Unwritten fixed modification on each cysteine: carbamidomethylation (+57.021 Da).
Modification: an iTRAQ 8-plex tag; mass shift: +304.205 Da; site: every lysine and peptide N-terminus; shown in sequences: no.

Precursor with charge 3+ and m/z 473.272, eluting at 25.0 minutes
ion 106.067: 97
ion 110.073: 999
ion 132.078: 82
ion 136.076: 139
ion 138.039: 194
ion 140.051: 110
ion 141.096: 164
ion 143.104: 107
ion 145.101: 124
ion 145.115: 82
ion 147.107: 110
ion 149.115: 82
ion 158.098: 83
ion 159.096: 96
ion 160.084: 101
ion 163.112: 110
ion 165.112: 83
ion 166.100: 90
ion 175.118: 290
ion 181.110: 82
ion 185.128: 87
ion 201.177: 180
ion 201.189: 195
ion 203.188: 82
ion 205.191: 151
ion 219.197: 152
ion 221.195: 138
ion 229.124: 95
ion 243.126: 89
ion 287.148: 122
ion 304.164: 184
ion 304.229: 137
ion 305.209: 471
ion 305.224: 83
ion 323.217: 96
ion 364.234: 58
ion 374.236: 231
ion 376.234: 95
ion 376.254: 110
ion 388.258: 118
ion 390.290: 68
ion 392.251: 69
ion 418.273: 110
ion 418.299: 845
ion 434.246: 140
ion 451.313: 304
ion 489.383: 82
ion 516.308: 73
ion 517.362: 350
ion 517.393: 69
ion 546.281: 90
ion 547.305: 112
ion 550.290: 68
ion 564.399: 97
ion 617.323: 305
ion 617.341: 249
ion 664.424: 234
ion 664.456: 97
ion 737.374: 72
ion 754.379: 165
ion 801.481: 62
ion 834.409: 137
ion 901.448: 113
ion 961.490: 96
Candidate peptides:
* LVFHALEER (0.99)
Calculated monoisotopic mass: 1416.8032 Da
Explained intensity: 41%
Backbone bonds with an ion: 7 of 8
Measured neutral mass: 1416.794 Da
Peak assignments: 110.073 is H immonium; 175.118 is y1; 304.164 is y2; 305.209 is whole tag; 392.251 is b4-H2O(2+); 418.299 is b1; 517.362 is b2; 546.281 is y4; 617.323 is y5; 664.424 is b3; 754.379 is y6; 801.481 is b4; 901.448 is y7

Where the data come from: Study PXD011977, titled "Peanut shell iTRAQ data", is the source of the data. Origin (species): Arachis hypogaea. Recorded for this sample: run type: fraction series; material: shell; extract: high-pH reversed-phase peptide fraction; itraq channels: mixed treatment conditions. The digesting enzyme was trypsin. Spectra were acquired on TripleTOF 5600.